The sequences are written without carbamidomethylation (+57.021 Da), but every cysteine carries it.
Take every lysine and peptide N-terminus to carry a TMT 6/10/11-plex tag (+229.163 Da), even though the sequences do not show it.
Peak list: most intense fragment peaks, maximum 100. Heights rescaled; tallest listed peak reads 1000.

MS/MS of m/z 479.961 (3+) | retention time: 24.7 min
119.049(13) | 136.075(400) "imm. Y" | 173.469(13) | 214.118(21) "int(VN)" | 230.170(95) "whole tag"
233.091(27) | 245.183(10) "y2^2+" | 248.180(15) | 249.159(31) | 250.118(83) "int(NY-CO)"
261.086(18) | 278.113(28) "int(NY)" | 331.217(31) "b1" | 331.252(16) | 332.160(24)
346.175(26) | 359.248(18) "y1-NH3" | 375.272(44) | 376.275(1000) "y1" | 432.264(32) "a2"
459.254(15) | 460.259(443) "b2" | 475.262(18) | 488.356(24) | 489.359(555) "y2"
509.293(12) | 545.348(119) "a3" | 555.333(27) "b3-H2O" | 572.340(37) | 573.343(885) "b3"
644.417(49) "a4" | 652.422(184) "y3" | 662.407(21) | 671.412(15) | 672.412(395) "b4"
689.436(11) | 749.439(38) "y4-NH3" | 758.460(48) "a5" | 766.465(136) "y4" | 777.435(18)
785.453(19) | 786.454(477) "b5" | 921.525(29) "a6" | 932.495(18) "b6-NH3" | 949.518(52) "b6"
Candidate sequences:
- TELVNYIK (99%)
Calculated mass: 1436.8645 Da
Bonds covered: 7 of 7
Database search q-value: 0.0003
Protein match: mitochondrial processing peptidase (CTHT_0055060, G0SBW8)
Position in protein: 245-252
Species: Chaetomium thermophilum
Neutral mass: 1436.861 Da

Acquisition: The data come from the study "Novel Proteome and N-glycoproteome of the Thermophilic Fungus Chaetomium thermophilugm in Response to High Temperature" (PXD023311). This one is from Thermochaetoides thermophila. Sample details: strain: CGMCC 3.17990; material: mycelium; medium: CCM medium; time: 3 days growth; temperature: 30, 50 and 55 °C mixed in one TMT set; fraction: 13. Digestion protease: trypsin. The mass spectrometer used was Q Exactive Plus, with HCD as the fragmentation method.